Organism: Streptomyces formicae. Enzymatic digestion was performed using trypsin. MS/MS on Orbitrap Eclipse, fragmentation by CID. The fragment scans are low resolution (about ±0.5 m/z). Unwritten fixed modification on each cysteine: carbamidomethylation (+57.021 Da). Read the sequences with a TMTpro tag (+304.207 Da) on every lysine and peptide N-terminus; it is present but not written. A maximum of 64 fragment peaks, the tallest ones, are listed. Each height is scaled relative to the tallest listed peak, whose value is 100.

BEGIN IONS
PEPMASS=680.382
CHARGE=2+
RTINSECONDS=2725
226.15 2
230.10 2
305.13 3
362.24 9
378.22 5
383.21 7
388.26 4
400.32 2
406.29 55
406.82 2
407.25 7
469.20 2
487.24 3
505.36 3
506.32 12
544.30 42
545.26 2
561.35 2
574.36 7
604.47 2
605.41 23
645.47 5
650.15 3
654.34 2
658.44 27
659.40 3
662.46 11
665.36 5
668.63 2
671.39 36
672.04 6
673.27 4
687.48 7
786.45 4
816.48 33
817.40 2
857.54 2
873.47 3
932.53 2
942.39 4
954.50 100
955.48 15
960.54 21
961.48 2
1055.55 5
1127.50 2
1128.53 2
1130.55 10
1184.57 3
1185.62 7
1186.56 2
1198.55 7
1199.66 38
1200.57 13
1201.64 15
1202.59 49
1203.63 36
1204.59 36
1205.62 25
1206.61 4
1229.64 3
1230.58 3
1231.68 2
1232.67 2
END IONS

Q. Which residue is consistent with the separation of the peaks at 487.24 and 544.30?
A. The interval measures 57.06 and matches glycine (G), residue mass 57.02.

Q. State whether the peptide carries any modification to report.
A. No.

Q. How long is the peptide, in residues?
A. Length: 10 residues.

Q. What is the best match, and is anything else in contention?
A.
  TPALEGSPQR | 99%

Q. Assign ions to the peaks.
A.
y3+	400.32
y4+	487.24
y5+	544.30
y7+	786.45
y9+	954.50
b1+	406.29
b3+	574.36
b4+	687.48
b5+	816.48
b6+	873.47
b7+	960.54
b9+	1185.62
y3-NH3+	383.21
a1+	378.22
a7+	932.53
precursor-H2O++	671.39
y5+ isotope	545.26
b5+ isotope	817.40
y9+ isotope	955.48
b7+ isotope	961.48
b9+ isotope	1186.56

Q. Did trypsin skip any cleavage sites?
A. None.

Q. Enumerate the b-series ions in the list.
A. b1, b3, b4, b5, b6, b7 and b9.

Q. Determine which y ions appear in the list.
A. y3, y4, y5, y7 and y9.